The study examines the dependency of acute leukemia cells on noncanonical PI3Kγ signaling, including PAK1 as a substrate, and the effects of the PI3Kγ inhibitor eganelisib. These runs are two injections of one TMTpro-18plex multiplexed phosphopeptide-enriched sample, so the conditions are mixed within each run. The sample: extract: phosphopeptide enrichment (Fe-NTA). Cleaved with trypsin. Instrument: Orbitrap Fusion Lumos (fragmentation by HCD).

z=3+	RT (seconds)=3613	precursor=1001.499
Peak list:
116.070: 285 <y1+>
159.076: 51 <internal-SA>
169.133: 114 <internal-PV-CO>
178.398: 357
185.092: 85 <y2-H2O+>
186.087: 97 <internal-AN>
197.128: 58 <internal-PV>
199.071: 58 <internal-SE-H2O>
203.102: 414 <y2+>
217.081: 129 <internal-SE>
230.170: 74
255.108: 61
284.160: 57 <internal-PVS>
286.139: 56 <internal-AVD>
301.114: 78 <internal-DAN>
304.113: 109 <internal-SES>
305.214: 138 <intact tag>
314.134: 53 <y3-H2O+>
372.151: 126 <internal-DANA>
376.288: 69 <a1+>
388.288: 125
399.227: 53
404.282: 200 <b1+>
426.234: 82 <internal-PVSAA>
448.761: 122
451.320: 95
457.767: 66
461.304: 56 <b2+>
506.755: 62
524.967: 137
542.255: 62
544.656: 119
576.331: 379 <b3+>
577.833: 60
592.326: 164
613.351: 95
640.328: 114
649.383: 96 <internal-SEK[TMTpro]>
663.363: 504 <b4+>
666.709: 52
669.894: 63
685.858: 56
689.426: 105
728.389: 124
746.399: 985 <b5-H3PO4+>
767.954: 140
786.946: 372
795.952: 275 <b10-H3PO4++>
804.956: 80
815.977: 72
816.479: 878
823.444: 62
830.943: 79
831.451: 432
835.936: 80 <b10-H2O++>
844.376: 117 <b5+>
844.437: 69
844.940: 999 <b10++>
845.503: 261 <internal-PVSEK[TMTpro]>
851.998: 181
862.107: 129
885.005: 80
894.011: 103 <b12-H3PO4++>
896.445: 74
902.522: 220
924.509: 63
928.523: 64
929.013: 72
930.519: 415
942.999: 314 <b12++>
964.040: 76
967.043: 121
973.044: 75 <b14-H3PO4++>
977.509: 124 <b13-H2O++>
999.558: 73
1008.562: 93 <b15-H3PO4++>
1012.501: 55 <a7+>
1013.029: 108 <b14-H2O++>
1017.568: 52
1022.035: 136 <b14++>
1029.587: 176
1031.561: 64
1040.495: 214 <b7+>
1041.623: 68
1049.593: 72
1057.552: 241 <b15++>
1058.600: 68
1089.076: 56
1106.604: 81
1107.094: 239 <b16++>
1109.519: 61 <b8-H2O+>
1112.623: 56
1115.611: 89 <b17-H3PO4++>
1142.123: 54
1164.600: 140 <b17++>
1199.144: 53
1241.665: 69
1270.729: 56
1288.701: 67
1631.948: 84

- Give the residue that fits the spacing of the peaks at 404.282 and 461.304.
  With a residue mass of 57.021, glycine (G) matches the gap of 57.022.

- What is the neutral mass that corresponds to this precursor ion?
  3001.475 Da, found by subtracting 1.00728 from the m/z and multiplying the difference by 3.

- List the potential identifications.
  [TMTpro]-VGDST[Phospho]PVSEK[TMTpro]PVSAAVDANASESP
Estimated probability: 0.98